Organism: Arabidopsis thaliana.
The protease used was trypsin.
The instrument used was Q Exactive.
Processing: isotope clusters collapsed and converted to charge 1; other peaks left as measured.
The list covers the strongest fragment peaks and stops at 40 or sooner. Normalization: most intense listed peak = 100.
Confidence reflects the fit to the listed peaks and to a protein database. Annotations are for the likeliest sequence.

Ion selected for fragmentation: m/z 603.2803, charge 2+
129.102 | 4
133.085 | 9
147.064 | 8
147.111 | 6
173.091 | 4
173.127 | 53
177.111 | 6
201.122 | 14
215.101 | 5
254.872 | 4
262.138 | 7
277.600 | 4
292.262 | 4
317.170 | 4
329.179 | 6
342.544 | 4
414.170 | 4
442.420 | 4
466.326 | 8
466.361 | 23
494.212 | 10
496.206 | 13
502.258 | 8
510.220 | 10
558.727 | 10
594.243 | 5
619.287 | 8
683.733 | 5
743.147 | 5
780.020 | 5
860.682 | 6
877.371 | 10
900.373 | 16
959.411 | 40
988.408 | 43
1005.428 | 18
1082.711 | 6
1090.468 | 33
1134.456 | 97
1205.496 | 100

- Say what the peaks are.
  y1 +K 147.111
y2 +D 262.138
y5 +EDL 619.287
y7 +EE 877.371
y8 +Q 1005.428
b2 +TV 201.122
b3 +Q 329.179
y1-H2O 129.102
y8-NH3 988.408
y8-H2O²⁺ 494.212
a2 173.127

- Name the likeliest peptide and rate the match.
  TVQEEEDLDK
Certainty: near certain, 99%
Competing matches: none

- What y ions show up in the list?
  y1, y2, y5, y7 and y8.

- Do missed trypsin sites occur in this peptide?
  No, none.

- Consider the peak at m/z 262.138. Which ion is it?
  m/z: 262.138 | Ion: y2 | Description: the last 2 residues (DK), charge 1+